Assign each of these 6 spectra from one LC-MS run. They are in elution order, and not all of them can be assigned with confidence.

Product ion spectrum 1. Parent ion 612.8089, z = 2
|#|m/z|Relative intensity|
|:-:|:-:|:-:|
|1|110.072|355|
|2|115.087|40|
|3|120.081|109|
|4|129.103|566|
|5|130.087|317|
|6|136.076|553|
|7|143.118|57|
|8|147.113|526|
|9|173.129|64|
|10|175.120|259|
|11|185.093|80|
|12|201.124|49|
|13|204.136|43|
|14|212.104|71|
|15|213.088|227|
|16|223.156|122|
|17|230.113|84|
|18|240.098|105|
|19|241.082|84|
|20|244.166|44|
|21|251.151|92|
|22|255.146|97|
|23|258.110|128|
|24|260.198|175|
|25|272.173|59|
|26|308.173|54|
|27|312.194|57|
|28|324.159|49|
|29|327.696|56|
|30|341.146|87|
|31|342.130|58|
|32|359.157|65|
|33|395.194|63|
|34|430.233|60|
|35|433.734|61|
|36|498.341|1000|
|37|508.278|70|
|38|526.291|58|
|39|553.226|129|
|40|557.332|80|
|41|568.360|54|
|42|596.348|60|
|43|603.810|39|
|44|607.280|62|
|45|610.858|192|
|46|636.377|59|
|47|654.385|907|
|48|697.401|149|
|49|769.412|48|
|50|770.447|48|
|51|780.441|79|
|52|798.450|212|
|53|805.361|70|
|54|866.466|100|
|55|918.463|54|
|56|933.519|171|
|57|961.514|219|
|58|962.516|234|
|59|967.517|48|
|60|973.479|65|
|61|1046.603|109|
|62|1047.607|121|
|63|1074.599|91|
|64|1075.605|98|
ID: QETPDPPEALK, probability 99%
Modifications: none
Monoisotopic mass: 1223.6034 Da
Matched intensity: 41%
Bond coverage: 7 of 10
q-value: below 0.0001
Peak labels: 129.103 y1-H2O | 130.087 y1-NH3 | 147.113 y1 | 230.113 a2 | 240.098 b2-H2O | 241.082 b2-NH3 | 258.110 b2 | 260.198 y2 | 324.159 int PPE | 327.696 y6++ | 341.146 b3-H2O | 342.130 b3-NH3 | 359.157 b3 | 395.194 int PPEA | 433.734 y8++ | 508.278 int PPEAL | 553.226 b5-H2O | 557.332 y5 | 603.810 prec-H2O++ | 636.377 y6-H2O | 654.385 y6 | 769.412 y7 | 866.466 y8 | 967.517 y9

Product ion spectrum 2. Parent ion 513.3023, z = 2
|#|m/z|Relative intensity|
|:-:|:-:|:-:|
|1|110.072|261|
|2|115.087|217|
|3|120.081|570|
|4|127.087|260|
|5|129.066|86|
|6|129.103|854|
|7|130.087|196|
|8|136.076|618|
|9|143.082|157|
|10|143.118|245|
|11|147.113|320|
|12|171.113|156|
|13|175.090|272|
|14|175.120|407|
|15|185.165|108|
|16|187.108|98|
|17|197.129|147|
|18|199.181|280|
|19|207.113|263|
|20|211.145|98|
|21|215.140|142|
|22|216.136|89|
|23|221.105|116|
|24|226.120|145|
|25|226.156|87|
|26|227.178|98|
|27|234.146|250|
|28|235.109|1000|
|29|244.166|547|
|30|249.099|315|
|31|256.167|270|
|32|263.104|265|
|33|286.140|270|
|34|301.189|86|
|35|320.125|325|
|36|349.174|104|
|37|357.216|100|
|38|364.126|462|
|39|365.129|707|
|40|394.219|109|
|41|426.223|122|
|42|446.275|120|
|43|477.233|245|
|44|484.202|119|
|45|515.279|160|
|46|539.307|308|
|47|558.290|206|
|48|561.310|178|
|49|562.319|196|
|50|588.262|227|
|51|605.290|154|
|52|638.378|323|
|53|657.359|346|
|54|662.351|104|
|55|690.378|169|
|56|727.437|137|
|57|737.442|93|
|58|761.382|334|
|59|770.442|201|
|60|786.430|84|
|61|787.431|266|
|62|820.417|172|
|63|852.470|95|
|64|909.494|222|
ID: AALLVAQDPK, probability 99%
Modifications: none
Monoisotopic mass: 1024.5917 Da
Matched intensity: 22%
Bond coverage: 6 of 9
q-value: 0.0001
Peak labels: 115.087 a2 | 129.103 y1-H2O | 130.087 y1-NH3 | 143.082 b2 | 147.113 y1 | 226.156 y2-H2O | 244.166 y2 | 256.167 b3 | 558.290 y5 | 657.359 y6 | 770.442 y7

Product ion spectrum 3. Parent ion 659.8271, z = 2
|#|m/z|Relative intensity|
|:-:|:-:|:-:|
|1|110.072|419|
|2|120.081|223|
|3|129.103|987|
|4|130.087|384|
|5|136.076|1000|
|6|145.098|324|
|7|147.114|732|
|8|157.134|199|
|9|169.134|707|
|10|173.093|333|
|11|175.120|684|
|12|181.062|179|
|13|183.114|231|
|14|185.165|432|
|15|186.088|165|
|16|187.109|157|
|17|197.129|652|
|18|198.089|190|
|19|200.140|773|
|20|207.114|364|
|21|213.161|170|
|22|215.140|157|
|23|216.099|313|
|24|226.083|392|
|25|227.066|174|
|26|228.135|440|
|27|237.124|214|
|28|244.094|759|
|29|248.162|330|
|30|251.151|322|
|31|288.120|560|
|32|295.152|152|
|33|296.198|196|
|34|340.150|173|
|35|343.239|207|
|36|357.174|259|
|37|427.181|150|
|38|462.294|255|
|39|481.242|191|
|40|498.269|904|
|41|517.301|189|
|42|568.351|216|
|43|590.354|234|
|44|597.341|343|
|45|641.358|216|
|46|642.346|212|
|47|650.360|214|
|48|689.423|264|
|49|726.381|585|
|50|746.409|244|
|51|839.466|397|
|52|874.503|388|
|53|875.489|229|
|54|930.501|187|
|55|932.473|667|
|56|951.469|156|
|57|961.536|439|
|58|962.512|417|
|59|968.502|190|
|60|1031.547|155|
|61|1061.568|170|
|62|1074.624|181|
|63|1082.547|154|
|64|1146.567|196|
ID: TADVGELTVEER, probability 90%
Modifications: none
Monoisotopic mass: 1317.6412 Da
Matched intensity: 14%
Bond coverage: 5 of 11
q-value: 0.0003
Peak labels: 145.098 a2 | 173.093 b2 | 175.120 y1 | 288.120 b3 | 746.409 y6 | 932.473 y8 | 1031.547 y9 | 1146.567 y10

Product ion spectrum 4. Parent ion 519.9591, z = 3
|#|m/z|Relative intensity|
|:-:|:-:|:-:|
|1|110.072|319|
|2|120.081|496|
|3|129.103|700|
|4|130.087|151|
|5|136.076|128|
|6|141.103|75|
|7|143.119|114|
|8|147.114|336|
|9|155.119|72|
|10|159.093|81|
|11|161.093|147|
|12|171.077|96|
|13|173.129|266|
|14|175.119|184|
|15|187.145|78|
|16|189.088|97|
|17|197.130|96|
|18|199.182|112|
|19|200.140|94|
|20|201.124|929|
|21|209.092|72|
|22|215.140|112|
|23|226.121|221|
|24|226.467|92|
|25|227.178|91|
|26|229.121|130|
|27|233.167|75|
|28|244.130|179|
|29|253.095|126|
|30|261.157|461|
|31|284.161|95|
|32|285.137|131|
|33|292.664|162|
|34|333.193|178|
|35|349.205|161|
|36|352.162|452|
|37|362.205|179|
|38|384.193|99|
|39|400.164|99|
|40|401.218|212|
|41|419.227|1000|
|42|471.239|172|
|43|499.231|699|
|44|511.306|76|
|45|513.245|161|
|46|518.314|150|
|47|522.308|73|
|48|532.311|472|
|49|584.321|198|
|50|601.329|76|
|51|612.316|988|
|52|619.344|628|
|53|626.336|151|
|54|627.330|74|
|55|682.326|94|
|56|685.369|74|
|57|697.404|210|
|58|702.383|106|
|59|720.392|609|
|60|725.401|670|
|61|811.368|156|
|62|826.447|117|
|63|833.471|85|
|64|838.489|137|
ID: VDHFILLTSLGTNK, probability 99%
Modifications: none
Monoisotopic mass: 1556.8562 Da
Matched intensity: 81%
Bond coverage: 11 of 13
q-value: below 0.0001
Peak labels: 110.072 imm(H) | 120.081 imm(F) | 129.103 y1-H2O | 130.087 y1-NH3 | 147.114 y1 | 161.093 int TS-CO | 171.077 int TS-H2O | 173.129 int SL-CO | 187.145 int LT-CO | 189.088 int TS | 197.130 int LT-H2O | 199.182 int IL-CO | 201.124 int SL | 215.140 int LT | 227.178 int IL | 244.130 y2-NH3 | 253.095 int DH | 261.157 y2 | 285.137 int HF | 352.162 b3 | 362.205 y3 | 400.164 int DHF | 401.218 y4-H2O | 419.227 y4 | 471.239 a4 | 499.231 b4 | 511.306 int HFIL | 513.245 int DHFI | 532.311 y5 | 584.321 a5 | 601.329 y6-H2O | 612.316 b5 | 619.344 y6 | 697.404 a6 | 702.383 y7-H2O | 720.392 y7 | 725.401 b6 | 833.471 y8 | 838.489 b7

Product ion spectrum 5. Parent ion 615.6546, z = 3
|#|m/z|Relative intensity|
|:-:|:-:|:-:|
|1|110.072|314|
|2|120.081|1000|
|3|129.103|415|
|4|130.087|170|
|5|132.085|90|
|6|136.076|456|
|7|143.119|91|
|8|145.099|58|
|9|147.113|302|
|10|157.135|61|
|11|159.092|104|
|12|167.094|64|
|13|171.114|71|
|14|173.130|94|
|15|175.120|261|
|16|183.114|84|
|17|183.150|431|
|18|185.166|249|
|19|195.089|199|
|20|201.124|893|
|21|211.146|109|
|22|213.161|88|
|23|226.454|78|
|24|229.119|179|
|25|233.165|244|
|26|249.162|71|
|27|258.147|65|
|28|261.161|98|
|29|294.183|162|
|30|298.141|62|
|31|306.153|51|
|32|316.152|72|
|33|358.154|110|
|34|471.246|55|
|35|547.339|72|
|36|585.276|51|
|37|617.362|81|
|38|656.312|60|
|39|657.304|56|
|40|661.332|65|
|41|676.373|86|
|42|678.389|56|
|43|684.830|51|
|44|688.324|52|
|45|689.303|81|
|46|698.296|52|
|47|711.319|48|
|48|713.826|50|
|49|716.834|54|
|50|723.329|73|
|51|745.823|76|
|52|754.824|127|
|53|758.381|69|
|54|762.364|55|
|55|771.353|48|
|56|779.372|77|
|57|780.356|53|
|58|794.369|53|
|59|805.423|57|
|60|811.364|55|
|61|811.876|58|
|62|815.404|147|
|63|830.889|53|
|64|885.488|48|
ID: VSDFGLAQLVGPSSTPNR, probability 60%; else something unlisted, probability 40%
Peak labels: 120.081 imm(F) | 175.120 y1 | 661.332 y6 | 758.381 y7 | 815.404 y8

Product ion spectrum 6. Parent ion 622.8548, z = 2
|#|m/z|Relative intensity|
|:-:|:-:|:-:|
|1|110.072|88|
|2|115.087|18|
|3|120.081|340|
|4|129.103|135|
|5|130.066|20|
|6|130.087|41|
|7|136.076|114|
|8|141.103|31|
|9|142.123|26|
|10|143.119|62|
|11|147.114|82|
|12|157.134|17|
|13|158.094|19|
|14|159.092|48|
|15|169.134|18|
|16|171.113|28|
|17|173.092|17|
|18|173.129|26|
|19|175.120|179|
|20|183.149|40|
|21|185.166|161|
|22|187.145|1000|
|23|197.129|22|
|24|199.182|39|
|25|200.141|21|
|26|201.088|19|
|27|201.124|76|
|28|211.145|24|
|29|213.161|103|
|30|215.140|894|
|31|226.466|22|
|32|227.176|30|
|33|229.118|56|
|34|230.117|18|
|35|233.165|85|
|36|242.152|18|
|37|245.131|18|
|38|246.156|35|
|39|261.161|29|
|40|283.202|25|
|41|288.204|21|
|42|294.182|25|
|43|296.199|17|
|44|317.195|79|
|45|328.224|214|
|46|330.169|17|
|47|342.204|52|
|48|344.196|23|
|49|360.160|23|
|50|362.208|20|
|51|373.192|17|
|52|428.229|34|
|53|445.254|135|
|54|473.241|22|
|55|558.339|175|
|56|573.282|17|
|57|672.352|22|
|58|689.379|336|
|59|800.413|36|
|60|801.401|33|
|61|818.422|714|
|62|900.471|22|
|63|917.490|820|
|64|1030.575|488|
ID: TLIVEMLQAAR, probability 99%
Modifications: none
Monoisotopic mass: 1243.6958 Da
Matched intensity: 79%
Bond coverage: 9 of 10
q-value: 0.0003
Peak labels: 158.094 y1-NH3 | 175.120 y1 | 185.166 int IV-CO | 187.145 a2 | 197.129 b2-H2O | 199.182 int LI-CO | 201.124 int VE-CO | 213.161 int IV | 215.140 b2 | 227.176 int LI | 229.118 int VE | 242.152 int LQ | 245.131 int ML | 246.156 y2 | 317.195 y3 | 328.224 b3 | 342.204 int IVE | 360.160 int VEM | 373.192 int MLQ | 428.229 y4-NH3 | 445.254 y4 | 558.339 y5 | 672.352 y6-NH3 | 689.379 y6 | 800.413 y7-H2O | 801.401 y7-NH3 | 818.422 y7 | 900.471 y8-NH3 | 917.490 y8 | 1030.575 y9

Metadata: The digesting enzyme was trypsin. Fragment ions were generated by HCD.